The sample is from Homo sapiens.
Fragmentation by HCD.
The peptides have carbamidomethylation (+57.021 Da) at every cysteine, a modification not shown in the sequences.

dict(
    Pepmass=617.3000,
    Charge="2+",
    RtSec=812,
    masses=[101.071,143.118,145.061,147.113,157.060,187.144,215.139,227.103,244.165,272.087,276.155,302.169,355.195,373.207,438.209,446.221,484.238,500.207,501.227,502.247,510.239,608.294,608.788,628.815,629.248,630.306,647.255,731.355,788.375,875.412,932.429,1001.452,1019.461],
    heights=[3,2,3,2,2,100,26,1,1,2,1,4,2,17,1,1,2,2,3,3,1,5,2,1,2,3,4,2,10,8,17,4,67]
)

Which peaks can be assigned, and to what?
147.113 y1 +K, 276.155 y2 +E, 373.207 y3 +P, 502.247 y4 +E, 630.306 y5 +Q, 731.355 y6 +T, 788.375 y7 +G, 875.412 y8 +S, 438.209 y8++, 932.429 y9 +G, 1019.461 y10 +S, 510.239 y10++, 215.139 b2 +TL, 302.169 b3 +S, 446.221 b5 +GS, 355.195 y3-H2O, 484.238 y4-H2O, 1001.452 y10-H2O, 501.227 y10-H2O++, 187.144 a2, 608.294 precursor-H2O++, 608.788 precursor-NH3++, 145.061 internal SG, 227.103 internal EP, 101.071 imm. Q

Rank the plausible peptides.
TLSGSGTQEPEK
Chance of being right: 0.99
Alternative assignments: n/a

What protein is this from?
FYVE, RhoGEF and PH domain-containing protein 2 (FGD2, Q7Z6J4), residues 93 to 104.

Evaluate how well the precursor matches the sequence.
-2.4 ppm, based on a calculated m/z of 617.3015.

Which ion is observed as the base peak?
That peak, m/z 187.144, is a2: the first 2 residues (TL), charge 1+, minus CO.

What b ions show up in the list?
b2, b3 and b5.